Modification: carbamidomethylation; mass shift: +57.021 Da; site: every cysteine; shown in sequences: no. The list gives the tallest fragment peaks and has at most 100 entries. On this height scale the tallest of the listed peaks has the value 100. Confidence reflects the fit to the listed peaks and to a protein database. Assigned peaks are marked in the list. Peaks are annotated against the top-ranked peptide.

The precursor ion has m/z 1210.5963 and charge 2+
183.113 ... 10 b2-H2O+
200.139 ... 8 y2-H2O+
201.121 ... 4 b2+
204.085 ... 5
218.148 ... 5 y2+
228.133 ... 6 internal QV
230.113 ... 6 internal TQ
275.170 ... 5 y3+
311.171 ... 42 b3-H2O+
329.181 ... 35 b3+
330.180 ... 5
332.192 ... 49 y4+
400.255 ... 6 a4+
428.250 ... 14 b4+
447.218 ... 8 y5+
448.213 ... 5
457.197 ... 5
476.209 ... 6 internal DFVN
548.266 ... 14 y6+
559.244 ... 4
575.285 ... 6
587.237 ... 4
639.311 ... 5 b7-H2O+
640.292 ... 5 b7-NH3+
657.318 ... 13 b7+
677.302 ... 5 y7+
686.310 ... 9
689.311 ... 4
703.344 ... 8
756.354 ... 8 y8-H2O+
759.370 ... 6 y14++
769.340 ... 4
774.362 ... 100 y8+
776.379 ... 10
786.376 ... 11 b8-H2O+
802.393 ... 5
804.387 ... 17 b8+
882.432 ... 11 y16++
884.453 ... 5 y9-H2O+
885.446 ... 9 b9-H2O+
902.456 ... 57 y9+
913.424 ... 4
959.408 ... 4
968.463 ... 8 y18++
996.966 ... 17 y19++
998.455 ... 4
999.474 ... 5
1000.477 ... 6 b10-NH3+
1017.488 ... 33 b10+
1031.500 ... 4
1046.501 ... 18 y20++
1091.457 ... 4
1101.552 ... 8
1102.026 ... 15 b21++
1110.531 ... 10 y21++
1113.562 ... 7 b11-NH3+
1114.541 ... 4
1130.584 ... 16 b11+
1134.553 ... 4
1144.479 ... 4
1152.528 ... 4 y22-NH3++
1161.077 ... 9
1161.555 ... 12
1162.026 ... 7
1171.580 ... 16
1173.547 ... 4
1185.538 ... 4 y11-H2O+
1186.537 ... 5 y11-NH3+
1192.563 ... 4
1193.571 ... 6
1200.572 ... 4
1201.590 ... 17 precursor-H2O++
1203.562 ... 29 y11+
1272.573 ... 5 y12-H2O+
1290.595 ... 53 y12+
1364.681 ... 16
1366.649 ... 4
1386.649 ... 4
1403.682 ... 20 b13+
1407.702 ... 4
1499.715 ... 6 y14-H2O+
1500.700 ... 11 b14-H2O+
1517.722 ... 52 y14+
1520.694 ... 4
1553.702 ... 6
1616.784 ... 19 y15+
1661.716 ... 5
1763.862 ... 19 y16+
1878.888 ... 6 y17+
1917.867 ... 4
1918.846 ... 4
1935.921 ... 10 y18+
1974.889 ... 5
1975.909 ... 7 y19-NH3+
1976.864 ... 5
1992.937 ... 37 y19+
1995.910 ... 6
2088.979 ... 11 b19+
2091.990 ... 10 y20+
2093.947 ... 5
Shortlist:
  VTQVGGDFVNLSWDKPETDGGAK [99%]
Mods: none | Mass error: +5.2 ppm | Bond coverage: 20 of 22 | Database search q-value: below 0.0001 | Stretches of unproven order: V1-T2, A22-K23

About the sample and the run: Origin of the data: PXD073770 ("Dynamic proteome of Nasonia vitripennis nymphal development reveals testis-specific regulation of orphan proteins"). organism=Nasonia vitripennis. Peptides were produced with trypsin as the protease. Mass spectrometer used: Q Exactive HF.